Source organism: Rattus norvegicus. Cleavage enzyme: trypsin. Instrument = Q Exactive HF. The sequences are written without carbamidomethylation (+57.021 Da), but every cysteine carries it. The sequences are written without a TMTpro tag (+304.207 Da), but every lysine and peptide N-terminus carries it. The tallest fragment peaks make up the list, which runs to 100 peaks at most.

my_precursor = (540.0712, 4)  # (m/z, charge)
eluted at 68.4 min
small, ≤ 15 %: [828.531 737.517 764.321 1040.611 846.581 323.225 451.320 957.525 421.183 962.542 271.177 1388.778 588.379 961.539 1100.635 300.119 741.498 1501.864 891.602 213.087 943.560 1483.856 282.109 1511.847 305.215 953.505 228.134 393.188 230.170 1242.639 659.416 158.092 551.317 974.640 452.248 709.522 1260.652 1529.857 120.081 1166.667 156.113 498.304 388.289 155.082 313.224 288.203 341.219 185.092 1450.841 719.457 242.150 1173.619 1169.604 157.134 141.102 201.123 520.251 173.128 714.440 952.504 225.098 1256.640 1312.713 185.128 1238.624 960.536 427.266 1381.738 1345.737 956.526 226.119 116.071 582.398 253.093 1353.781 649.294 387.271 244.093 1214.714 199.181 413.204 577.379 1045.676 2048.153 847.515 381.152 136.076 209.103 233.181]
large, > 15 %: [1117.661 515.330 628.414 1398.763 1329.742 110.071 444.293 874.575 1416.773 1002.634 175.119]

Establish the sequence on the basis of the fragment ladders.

The precursor ion (m/z 540.0712, charge 4+) has a neutral mass of 2156.256 Da.

y ions in order from the C-terminus, measured from water plus a proton (19.018):
y1 175.119: +156.101 = R
y2 288.203: +113.084 = L/I
y3 387.271: +99.068 = V
y4 444.293: +57.022 = G
y5 515.330: +71.037 = A
y6 628.414: +113.084 = L/I
y7 741.498: +113.084 = L/I
y8 828.531: +87.033 = S
y9 943.560: +115.029 = D
y10 1040.611: +97.051 = P
From the final y ion to the full peptide (MH+): 1116.65 = a stretch of undetermined residues

b ions, from the N-terminus, starting at a proton (1.007):
b1 737.517: +736.510 = K(+304.21) with the terminal +304.21
b2 874.575: +137.058 = H
b3 1002.634: +128.059 = Q
b4 1117.661: +115.027 = D
b5 1214.714: +97.053 = P
b6 1329.742: +115.028 = D
b7 1416.773: +87.031 = S
b8 1529.857: +113.084 = L/I

The matching sequence is KHQDPDSLIAGVLR, which has a calculated mass of 2156.256 Da. The mass differences alone cannot distinguish L from I.

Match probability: 0.99
Labelled peaks: [(1117.66, "b(4)"), (515.33, "y(5)"), (628.41, "y(6)"), (1398.76, "b(7)-H2O"), (1329.74, "b(6)"), (110.07, "imm H"), (444.29, "y(4)"), (874.58, "b(2)"), (1416.77, "b(7)"), (1002.63, "b(3)"), (175.12, "y(1)"), (828.53, "y(8)"), (737.52, "b(1)"), (1040.61, "y(10)"), (846.58, "a(2)"), (271.18, "y(2)-NH3"), (1388.78, "a(7)"), (1100.64, "b(4)-NH3"), (300.12, "int. PDS"), (741.50, "y(7)"), (1501.86, "a(8)"), (213.09, "int. DP"), (943.56, "y(9)"), (282.11, "int. PDS-H2O"), (1511.85, "b(8)-H2O"), (305.22, "cleaved tag"), (228.13, "int. AGV"), (158.09, "y(1)-NH3"), (974.64, "a(3)"), (709.52, "a(1)"), (1529.86, "b(8)"), (498.30, "y(5)-NH3"), (288.20, "y(2)"), (341.22, "int. IAGV"), (185.09, "int. DP-CO"), (242.15, "int. IAG"), (157.13, "int. IA-CO"), (201.12, "int. SL"), (173.13, "int. SL-CO"), (1312.71, "b(6)-NH3"), (185.13, "int. IA"), (427.27, "y(4)-NH3"), (387.27, "y(3)"), (244.09, "int. QD"), (1214.71, "b(5)"), (413.20, "int. PDSL"), (381.15, "int. HQD")]